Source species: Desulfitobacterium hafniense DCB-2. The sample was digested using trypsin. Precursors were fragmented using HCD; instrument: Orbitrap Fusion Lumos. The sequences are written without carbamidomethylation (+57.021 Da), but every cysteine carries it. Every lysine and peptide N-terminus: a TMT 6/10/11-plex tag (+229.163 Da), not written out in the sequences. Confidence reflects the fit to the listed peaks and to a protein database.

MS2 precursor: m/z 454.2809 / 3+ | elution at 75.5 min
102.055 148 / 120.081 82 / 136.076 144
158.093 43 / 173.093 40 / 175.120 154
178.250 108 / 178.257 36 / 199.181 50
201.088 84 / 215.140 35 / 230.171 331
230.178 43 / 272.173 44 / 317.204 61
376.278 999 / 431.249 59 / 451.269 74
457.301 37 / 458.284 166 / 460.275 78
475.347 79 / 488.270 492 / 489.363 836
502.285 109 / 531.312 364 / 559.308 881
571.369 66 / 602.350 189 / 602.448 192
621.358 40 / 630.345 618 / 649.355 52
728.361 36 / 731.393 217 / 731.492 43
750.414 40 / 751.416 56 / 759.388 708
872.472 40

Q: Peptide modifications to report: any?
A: No modifications to list.

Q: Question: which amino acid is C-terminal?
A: Lysine [K].

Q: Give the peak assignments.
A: 102.055 immonium E, 173.093 int AE-CO, 201.088 int AE, 230.171 tag ion, 317.204 b1, 376.278 y1, 431.249 b3, 460.275 a4, 488.270 b4, 489.363 y2, 531.312 a5, 559.308 b5, 602.350 a6, 602.448 y3, 630.345 b6, 731.393 a7, 731.492 y4, 759.388 b7, 872.472 b8

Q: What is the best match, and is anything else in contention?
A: SGGGAAELLK
Chance of being right: 0.99

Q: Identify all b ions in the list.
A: b1, b3, b4, b5, b6, b7 and b8.